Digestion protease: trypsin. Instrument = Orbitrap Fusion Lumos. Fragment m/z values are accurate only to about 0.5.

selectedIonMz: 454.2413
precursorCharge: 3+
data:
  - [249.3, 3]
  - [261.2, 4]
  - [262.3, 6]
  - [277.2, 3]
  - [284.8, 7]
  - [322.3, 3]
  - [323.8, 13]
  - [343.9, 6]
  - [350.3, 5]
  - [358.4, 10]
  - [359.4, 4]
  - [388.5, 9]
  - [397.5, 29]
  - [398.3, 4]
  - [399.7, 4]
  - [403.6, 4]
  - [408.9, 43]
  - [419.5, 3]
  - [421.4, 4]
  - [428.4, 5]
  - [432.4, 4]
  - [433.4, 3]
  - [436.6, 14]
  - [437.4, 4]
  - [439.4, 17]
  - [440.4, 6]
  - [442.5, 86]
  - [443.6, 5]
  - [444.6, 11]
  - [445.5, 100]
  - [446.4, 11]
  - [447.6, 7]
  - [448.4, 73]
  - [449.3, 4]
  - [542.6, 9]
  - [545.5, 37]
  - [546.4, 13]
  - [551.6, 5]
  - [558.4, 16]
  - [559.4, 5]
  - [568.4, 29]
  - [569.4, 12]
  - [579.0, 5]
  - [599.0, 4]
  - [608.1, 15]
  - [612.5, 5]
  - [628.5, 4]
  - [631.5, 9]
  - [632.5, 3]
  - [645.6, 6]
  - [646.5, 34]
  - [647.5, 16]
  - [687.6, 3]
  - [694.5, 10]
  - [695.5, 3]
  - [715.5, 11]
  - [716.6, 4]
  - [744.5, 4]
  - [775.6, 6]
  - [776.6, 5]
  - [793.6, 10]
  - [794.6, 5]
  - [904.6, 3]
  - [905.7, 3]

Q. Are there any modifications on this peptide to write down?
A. No, nothing to report.

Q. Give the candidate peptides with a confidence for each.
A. HTTVEFTGEVLK (near certain, 99%)

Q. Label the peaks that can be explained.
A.
545.5 y5
646.5 y6
323.8 y6^2+
793.6 y7
397.5 y7^2+
612.5 y11^2+
439.4 b4
568.4 b5
715.5 b6
358.4 b6^2+
408.9 b7^2+
437.4 b8^2+
608.1 b11^2+
628.5 y6-H2O
388.5 y7-H2O^2+
322.3 b3-H2O
421.4 b4-H2O
542.6 b10-H2O^2+
448.4 precursor-H2O^3+
440.4 b4 isotope
546.4 y5 isotope
569.4 b5 isotope
647.5 y6 isotope
716.6 b6 isotope
794.6 y7 isotope